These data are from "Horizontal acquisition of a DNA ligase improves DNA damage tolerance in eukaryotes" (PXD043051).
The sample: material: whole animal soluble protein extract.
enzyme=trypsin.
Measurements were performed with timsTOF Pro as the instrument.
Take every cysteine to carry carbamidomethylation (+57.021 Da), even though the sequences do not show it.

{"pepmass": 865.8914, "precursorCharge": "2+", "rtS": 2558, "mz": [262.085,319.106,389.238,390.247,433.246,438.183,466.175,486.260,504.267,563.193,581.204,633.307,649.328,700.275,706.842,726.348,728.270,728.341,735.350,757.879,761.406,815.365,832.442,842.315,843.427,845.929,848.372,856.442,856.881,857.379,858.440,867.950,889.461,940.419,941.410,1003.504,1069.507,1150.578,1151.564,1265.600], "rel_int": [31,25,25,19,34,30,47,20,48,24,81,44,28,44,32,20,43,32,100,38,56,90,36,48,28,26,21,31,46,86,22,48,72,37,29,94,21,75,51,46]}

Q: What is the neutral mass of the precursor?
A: Computed: 1729.768 Da. Method: (m/z − 1.00728) × 2.

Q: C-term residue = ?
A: Lysine (K).

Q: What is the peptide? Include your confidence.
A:
- TCGFDFNGAKEDIEK | firm, 99%

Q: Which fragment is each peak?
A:
mz,ion
262.085,b2
319.106,b3
389.238,y3
438.183,a4
466.175,b4
486.260,y4-H2O
504.267,y4
563.193,b5-H2O
581.204,b5
633.307,y5
700.275,a6
706.842,y12 2+
726.348,y13-H2O 2+
728.270,b6
735.350,y13 2+
761.406,y6
815.365,y14 2+
832.442,y7
842.315,b7
856.881,parent-H2O 2+
857.379,parent-NH3 2+
889.461,y8
1003.504,y9
1150.578,y10
1265.600,y11

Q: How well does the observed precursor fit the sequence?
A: The calculated m/z comes out at 865.8882, for an error of +3.8 ppm.

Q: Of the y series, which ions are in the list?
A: y3, y4, y5, y6, y7, y8, y9, y10, y11, y12, y13 and y14.